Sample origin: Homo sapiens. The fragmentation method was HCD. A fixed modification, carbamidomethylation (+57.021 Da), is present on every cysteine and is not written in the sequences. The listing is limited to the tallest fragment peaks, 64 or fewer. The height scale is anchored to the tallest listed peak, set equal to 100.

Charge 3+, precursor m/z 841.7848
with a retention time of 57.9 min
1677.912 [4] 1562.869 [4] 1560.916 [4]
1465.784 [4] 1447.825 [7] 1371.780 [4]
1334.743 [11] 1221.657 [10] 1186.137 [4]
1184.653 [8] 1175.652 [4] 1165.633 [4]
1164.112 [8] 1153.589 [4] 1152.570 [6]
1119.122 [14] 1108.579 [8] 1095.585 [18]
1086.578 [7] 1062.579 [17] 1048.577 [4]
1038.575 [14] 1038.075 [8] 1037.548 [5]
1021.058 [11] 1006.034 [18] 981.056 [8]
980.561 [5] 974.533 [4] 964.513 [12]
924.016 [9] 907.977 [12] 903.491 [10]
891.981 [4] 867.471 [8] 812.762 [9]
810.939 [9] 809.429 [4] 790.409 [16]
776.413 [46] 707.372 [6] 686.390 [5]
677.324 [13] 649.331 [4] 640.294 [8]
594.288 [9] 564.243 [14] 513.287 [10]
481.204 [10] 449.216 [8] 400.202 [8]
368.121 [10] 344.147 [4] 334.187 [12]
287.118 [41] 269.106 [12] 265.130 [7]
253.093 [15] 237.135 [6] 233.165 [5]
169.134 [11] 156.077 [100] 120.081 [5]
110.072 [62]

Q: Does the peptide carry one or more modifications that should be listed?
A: None.

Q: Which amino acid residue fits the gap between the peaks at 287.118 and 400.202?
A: For a gap of 113.084, the match is leucine or isoleucine (L/I), with residue mass 113.084.

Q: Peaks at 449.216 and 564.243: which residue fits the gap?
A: The peaks are 115.027 apart, matching aspartate (D) with residue mass 115.027.

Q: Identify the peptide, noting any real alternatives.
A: PVHDDILIAQLRPGQEIDLLMH
Confidence in the match: 99%
Alternative assignments: -

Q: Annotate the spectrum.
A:
- 156.077: y1 +H
- 287.118: y2 +M
- 400.202: y3 +L
- 513.287: y4 +L
- 1152.570: y10
- 810.939: y14^2+
- 867.471: y15^2+ +I
- 924.016: y16^2+ +L
- 980.561: y17^2+ +I
- 1038.075: y18^2+ +D
- 1095.585: y19^2+ +D
- 1164.112: y20^2+ +H
- 776.413: y20^3+
- 334.187: b3 +PVH
- 449.216: b4 +D
- 564.243: b5 +D
- 677.324: b6 +I
- 790.409: b7 +L
- 903.491: b8 +I
- 974.533: b9 +A
- 1371.780: b12 +QLR
- 686.390: b12^2+
- 891.981: b16^2+
- 1006.034: b18^2+ +ID
- 1062.579: b19^2+ +L
- 1119.122: b20^2+ +L
- 1184.653: b21^2+ +M
- 269.106: y2-H2O
- 1086.578: y19-H2O^2+
- 169.134: a2
- 649.331: a6
- 237.135: int. VH
- 253.093: int. HD
- 344.147: int. DDI
- 368.121: int. HDD
- 481.204: int. HDDI
- 640.294: int. PGQEID
- 110.072: Imm-H
- 981.056: y17^2+ M+1
- 1038.575: y18^2+ M+1